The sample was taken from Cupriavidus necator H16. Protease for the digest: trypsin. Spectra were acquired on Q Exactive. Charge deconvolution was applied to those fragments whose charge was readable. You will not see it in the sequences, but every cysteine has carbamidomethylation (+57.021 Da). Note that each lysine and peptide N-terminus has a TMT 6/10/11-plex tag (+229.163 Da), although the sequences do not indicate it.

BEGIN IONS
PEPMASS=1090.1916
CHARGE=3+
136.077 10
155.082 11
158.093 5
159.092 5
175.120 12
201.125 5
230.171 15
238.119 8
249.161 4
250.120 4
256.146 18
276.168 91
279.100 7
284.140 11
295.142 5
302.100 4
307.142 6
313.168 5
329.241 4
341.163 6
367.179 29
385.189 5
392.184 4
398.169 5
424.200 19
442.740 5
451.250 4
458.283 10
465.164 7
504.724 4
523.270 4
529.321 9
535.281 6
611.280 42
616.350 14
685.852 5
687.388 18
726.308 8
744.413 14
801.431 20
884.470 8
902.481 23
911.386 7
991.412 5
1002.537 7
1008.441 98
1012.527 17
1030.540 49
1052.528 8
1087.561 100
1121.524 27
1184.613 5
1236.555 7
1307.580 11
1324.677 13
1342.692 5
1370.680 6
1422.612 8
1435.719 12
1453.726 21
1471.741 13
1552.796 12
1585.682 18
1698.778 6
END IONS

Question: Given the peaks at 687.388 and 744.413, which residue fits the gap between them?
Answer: They sit 57.025 apart, and that matches glycine (G) (residue mass 57.021).

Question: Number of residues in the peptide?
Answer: The peptide has 29 residues.

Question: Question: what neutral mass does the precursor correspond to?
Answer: The value is 3267.553 Da, the product of (m/z − 1.00728) and 3.

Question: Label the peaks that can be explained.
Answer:
136.077  imm. Y
155.082  int. GP
158.093  y1-17
159.092  imm. W
175.120  y1
201.125  int. TV
230.171  intact tag
256.146  int. PW-28
276.168  y2
279.100  int. YD
284.140  int. PW
302.100  int. DAD
329.241  b1
341.163  int. GPW
367.179  int. PWT-18
385.189  int. PWT
392.184  int. IYD
398.169  int. PGQD
458.283  b2
465.164  int. YDAD
504.724  y9^2+
529.321  b3
611.280  y5
616.350  b4
687.388  b5
726.308  y6
744.413  b6
801.431  b7
884.470  b8-18
902.481  b8
911.386  y8
991.412  y9-17
1008.441  y9
1012.527  b9-18
1030.540  b9
1087.561  b10
1121.524  y10
1184.613  b11
1236.555  y11
1307.580  y12
1422.612  y13
1453.726  b13-18
1471.741  b13
1552.796  b14-18
1585.682  y14
1698.778  y15

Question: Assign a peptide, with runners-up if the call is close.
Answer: VEASAGGTQGPWTVIYDADLPGQDGYDTR - high, 99%

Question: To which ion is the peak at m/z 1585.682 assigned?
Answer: What appears at m/z 1585.682 is y14, namely the last 14 residues (YDADLPGQDGYDTR), charge 1+.

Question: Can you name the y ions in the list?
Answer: y1, y2, y5, y6, y8, y9, y10, y11, y12, y13, y14 and y15.